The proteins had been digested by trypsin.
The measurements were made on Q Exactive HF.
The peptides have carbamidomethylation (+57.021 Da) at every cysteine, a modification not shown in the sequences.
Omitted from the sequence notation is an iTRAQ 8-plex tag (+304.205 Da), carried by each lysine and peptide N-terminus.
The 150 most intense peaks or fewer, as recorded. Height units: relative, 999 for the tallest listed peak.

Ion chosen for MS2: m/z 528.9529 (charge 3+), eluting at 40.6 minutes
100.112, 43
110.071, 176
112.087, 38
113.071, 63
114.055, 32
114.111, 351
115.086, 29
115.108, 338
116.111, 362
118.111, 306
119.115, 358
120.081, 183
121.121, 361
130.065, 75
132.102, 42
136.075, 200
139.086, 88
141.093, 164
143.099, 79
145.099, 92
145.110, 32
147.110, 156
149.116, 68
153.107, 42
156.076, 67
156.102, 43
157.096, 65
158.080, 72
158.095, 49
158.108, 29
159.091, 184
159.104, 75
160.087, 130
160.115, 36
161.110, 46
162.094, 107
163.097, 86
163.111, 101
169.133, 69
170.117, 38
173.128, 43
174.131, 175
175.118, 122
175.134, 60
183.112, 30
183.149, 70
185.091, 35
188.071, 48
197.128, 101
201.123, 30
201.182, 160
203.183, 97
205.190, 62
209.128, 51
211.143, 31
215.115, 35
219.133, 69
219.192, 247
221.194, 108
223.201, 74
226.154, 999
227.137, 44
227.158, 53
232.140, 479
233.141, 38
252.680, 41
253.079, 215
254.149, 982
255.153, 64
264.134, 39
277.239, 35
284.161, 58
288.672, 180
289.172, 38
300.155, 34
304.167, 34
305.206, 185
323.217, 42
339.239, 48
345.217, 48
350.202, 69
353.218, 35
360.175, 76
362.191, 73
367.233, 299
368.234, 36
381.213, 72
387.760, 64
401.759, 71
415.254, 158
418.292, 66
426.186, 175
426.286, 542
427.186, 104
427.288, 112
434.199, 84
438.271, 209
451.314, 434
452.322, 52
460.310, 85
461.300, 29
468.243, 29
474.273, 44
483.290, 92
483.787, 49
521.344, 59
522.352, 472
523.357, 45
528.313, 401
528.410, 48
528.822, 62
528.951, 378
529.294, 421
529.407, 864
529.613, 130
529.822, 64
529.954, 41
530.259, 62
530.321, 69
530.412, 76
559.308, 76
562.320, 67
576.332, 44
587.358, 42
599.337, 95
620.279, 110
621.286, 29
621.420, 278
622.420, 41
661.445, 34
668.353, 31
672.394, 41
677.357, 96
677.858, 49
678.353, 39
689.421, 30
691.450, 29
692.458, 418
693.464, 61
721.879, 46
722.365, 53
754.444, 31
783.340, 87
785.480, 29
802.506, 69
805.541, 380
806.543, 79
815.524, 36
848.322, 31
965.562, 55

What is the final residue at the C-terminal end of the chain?
Arginine, written R.

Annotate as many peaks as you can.
ion	m/z
y1 +R	175.118
y2 +G	232.140
y4 +SD	434.199
y5 +W	620.279
y6 +Y	783.340
b2 +RD	576.332
b2(2+)	288.672
b3 +L	689.421
b3(2+)	345.217
b4 +L	802.506
b4(2+)	401.759
b5 +Y	965.562
b5(2+)	483.290
b8(2+) +WSD	677.357
y1-NH3	158.095
y2-NH3	215.115
b2-NH3	559.308
b3-NH3	672.394
b4-NH3	785.480
b8-H2O(2+)	668.353
p(3+)	528.951
immonium R-NH3	112.087
immonium Y	136.075
immonium W	159.091
reporter	114.111
reporter	115.108
reporter	116.111
reporter	118.111
reporter	119.115
reporter	121.121
y2 isotope	233.141
b2(2+) isotope	289.172
b5(2+) isotope	483.787
y5 isotope	621.286
b8(2+) isotope	677.858
b8(2+) 2nd isotope	678.353

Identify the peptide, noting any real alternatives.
{"RDLLYWSDGR": "near certain"}